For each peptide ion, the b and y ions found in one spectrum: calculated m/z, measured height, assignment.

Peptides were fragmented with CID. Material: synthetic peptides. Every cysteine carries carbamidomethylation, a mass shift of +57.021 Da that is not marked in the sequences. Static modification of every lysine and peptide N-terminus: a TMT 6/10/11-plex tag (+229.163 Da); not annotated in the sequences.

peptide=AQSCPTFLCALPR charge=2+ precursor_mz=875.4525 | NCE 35
272.172 = 7.0 (y_2)
301.207 = 28.0 (b_1)
385.256 = 4.0 (y_3)
429.266 = 38.0 (b_2)
456.293 = 7.0 (y_4)
489.266 = 2.0 (y_8 2+)
516.298 = 21.0 (b_3)
537.792 = 6.0 (y_9 2+)
616.324 = 17.0 (y_5)
617.807 = 3.0 (y_10 2+)
676.329 = 57.0 (b_4)
729.408 = 14.0 (y_6)
773.381 = 3.0 (b_5)
977.524 = 8.0 (y_8)
1021.497 = 23.0 (b_7)
1074.576 = 100.0 (y_9)
1134.582 = 22.0 (b_8)
1234.607 = 32.0 (y_10)
1294.612 = 11.0 (b_9)
1321.639 = 50.0 (y_11)
1365.649 = 20.0 (b_10)
1449.698 = 36.0 (y_12)
1478.733 = 32.0 (b_11)
1575.786 = 8.0 (b_12)

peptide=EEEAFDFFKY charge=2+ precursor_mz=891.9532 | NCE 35
359.213 = 5.0 (b_1)
488.255 = 10.0 (b_2)
539.339 = 10.0 (y_2)
617.298 = 20.0 (b_3)
686.407 = 7.0 (y_3)
688.335 = 15.0 (b_4)
801.416 = 100.0 (b_9 2+)
833.476 = 52.0 (y_4)
835.404 = 15.0 (b_5)
948.503 = 9.0 (y_5)
950.430 = 56.0 (b_6)
1095.571 = 9.0 (y_6)
1097.499 = 10.0 (b_7)
1166.608 = 13.0 (y_7)
1244.567 = 7.0 (b_8)
1295.651 = 8.0 (y_8)
1424.694 = 4.0 (y_9)

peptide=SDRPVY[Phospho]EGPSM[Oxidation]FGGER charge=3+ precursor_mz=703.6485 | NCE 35
294.669 = 20.0 (b_3 2+)
304.162 = 1.0 (y_2)
317.202 = 2.0 (b_1)
343.195 = 3.0 (b_4 2+)
361.183 = 5.0 (y_3)
392.729 = 8.0 (b_5 2+)
400.174 = 1.0 (y_7 2+)
418.204 = 10.0 (y_4)
432.229 = 24.0 (b_2)
448.700 = 2.0 (y_8 2+)
477.211 = 2.0 (y_9 2+)
514.244 = 17.0 (b_6 2+)
565.273 = 37.0 (y_5)
578.766 = 54.0 (b_7 2+)
588.330 = 12.0 (b_3)
607.276 = 39.0 (b_8 2+)
655.803 = 100.0 (b_9 2+)
663.247 = 5.0 (y_11 2+)
685.383 = 14.0 (b_4)
712.308 = 3.0 (y_6)
761.308 = 11.0 (y_13 2+)
772.836 = 5.0 (b_11 2+)
784.451 = 2.0 (b_5)
799.340 = 5.0 (y_7)
839.358 = 14.0 (y_14 2+)
846.371 = 13.0 (b_12 2+)
874.881 = 7.0 (b_13 2+)
896.393 = 23.0 (y_8)
903.392 = 6.0 (b_14 2+)
953.415 = 19.0 (y_9)
967.913 = 21.0 (b_15 2+)
1082.457 = 4.0 (y_10)
1156.524 = 3.0 (b_7)
1213.545 = 1.0 (b_8)
1325.487 = 2.0 (y_11)
1521.608 = 4.0 (y_13)

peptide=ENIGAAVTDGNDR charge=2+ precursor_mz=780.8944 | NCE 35
359.213 = 11.0 (b_1)
461.210 = 100.0 (y_4)
473.256 = 21.0 (b_2)
576.237 = 4.0 (y_5)
586.340 = 17.0 (b_3)
643.361 = 16.0 (b_4)
677.285 = 8.0 (y_6)
714.398 = 23.0 (b_5)
785.435 = 20.0 (b_6)
847.390 = 9.0 (y_8)
884.504 = 25.0 (b_7)
918.428 = 6.0 (y_9)
975.449 = 33.0 (y_10)
985.552 = 8.0 (b_8)
1088.533 = 8.0 (y_11)
1100.578 = 87.0 (b_9)
1157.600 = 2.0 (b_10)
1202.576 = 14.0 (y_12)
1271.643 = 2.0 (b_11)
1386.670 = 21.0 (b_12)

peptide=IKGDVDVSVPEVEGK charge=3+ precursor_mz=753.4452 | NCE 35
376.276 = 2.0 (y_1)
433.297 = 14.0 (y_2)
436.784 = 22.0 (b_4 2+)
444.255 = 23.0 (y_6 2+)
486.318 = 2.0 (b_5 2+)
493.790 = 2.0 (y_7 2+)
543.832 = 32.0 (b_6 2+)
562.340 = 16.0 (y_3)
593.366 = 17.0 (b_7 2+)
636.882 = 39.0 (b_8 2+)
661.408 = 15.0 (y_4)
686.416 = 80.0 (b_9 2+)
734.942 = 3.0 (b_10 2+)
790.451 = 6.0 (y_5)
799.464 = 10.0 (b_11 2+)
848.998 = 8.0 (b_12 2+)
887.504 = 100.0 (y_6)
913.519 = 11.0 (b_13 2+)
942.030 = 1.0 (b_14 2+)
958.541 = 1.0 (y_14 2+)
986.572 = 3.0 (y_7)
1073.604 = 5.0 (y_8)
1086.656 = 2.0 (b_6)
1172.672 = 6.0 (y_9)
1185.724 = 2.0 (b_7)
1272.756 = 3.0 (b_8)
1371.825 = 13.0 (b_9)
1386.768 = 3.0 (y_11)

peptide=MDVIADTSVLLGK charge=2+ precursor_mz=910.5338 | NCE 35
361.211 = 10.0 (b_1)
376.276 = 11.0 (y_1)
433.297 = 35.0 (y_2)
473.810 = 1.0 (y_7 2+)
476.238 = 100.0 (b_2)
546.381 = 27.0 (y_3)
575.306 = 47.0 (b_3)
623.384 = 7.0 (y_10 2+)
659.465 = 34.0 (y_4)
672.919 = 2.0 (y_11 2+)
688.390 = 47.0 (b_4)
758.534 = 15.0 (y_5)
759.427 = 31.0 (b_5)
845.566 = 23.0 (y_6)
874.454 = 85.0 (b_6)
946.613 = 76.0 (y_7)
975.502 = 10.0 (b_7)
1061.640 = 32.0 (y_8)
1062.534 = 20.0 (b_8)
1132.677 = 51.0 (y_9)
1161.602 = 11.0 (b_9)
1245.762 = 27.0 (y_10)
1274.686 = 24.0 (b_10)
1344.830 = 38.0 (y_11)
1387.770 = 14.0 (b_11)
1444.792 = 6.0 (b_12)
1459.857 = 10.0 (y_12)

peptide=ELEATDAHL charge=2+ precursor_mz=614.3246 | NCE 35
269.161 = 14.0 (y_2)
340.198 = 15.0 (y_3)
359.213 = 3.0 (b_1)
378.680 = 3.0 (y_7 2+)
435.222 = 3.0 (y_8 2+)
455.225 = 2.0 (y_4)
472.297 = 3.0 (b_2)
548.777 = 59.0 (b_8 2+)
556.273 = 2.0 (y_5)
601.339 = 12.0 (b_3)
627.310 = 3.0 (y_6)
672.377 = 7.0 (b_4)
773.424 = 5.0 (b_5)
869.436 = 2.0 (y_8)
888.451 = 70.0 (b_6)
959.488 = 100.0 (b_7)

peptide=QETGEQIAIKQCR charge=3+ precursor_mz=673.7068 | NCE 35
335.150 = 1.3 (y_2)
358.229 = 14.5 (b_1)
410.737 = 7.9 (y_4 2+)
463.208 = 9.2 (y_3)
467.279 = 5.3 (y_5 2+)
487.271 = 25.0 (b_2)
502.797 = 11.8 (y_6 2+)
559.339 = 9.2 (y_7 2+)
588.319 = 14.5 (b_3)
623.369 = 44.7 (y_8 2+)
645.341 = 21.1 (b_4)
687.890 = 2.6 (y_9 2+)
716.401 = 13.2 (y_10 2+)
766.924 = 55.3 (y_11 2+)
774.383 = 23.7 (b_5)
778.956 = 23.7 (b_10 2+)
820.466 = 17.1 (y_4)
831.446 = 32.9 (y_12 2+)
842.985 = 11.8 (b_11 2+)
902.442 = 30.3 (b_6)
923.001 = 46.0 (b_12 2+)
933.550 = 100.0 (y_5)
1004.587 = 13.2 (y_6)
1015.526 = 7.9 (b_7)
1086.563 = 9.2 (b_8)
1117.671 = 10.5 (y_7)
1199.647 = 5.3 (b_9)
1431.794 = 1.3 (y_10)

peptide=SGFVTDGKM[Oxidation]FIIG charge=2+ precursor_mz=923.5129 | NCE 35
317.202 = 2.0 (b_1)
374.224 = 2.0 (b_2)
505.799 = 1.0 (y_7 2+)
521.292 = 10.0 (b_3)
620.361 = 11.0 (b_4)
625.861 = 11.0 (b_8 2+)
663.370 = 4.0 (y_10 2+)
699.379 = 9.0 (b_9 2+)
721.408 = 7.0 (b_5)
736.905 = 1.0 (y_11 2+)
765.415 = 2.0 (y_12 2+)
772.913 = 19.0 (b_10 2+)
829.455 = 98.0 (b_11 2+)
836.435 = 100.0 (b_6)
885.997 = 89.0 (b_12 2+)
893.457 = 12.0 (b_7)
1010.591 = 46.0 (y_7)
1125.618 = 3.0 (y_8)
1226.665 = 8.0 (y_9)
1250.714 = 2.0 (b_8)
1325.734 = 5.0 (y_10)
1529.823 = 4.0 (y_12)
1544.818 = 2.0 (b_10)